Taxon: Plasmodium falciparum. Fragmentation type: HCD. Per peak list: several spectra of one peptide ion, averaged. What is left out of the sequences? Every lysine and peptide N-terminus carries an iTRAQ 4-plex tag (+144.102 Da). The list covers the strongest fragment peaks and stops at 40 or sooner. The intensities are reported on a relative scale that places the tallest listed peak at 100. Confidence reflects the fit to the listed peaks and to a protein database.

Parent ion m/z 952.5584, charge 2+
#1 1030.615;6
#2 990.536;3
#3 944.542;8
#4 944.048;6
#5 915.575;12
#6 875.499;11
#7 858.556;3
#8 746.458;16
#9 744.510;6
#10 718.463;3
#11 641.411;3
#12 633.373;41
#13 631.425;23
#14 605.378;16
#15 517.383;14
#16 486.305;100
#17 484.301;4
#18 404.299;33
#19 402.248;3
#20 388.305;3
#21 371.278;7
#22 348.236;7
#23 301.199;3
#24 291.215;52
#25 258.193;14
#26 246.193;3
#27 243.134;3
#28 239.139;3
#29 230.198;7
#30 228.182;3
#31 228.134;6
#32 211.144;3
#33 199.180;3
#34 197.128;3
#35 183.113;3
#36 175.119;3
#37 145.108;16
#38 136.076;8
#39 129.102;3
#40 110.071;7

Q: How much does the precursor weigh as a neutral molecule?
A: Using (m/z − 1.00728) × 2, the mass is 1903.102 Da.

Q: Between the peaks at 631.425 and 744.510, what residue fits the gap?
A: Between the peaks lies a gap of 113.085, matching leucine or isoleucine (L/I), for which the residue mass is 113.084.

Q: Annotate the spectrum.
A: 291.215 is y1 | 404.299 is y2 | 517.383 is y3 | 631.425 is y4 | 744.510 is y5 | 858.556 is y6 | 915.575 is y7 | 258.193 is b1 | 371.278 is b2 | 486.305 is b3 | 633.373 is b4 | 746.458 is b5 | 875.499 is b6 | 230.198 is a1 | 605.378 is a4 | 718.463 is a5 | 944.048 is precursor-NH3^2+ | 228.134 is NI internal | 243.134 is LE internal | 145.108 is cleaved tag | 944.542 is precursor-NH3^2+ isotope

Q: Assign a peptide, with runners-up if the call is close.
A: LLDFLENGNINLLK
Assignment confidence: almost certain, 99%
Not ruled out: -

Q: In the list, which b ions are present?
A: b1, b2, b3, b4, b5 and b6.

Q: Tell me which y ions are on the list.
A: y1, y2, y3, y4, y5, y6 and y7.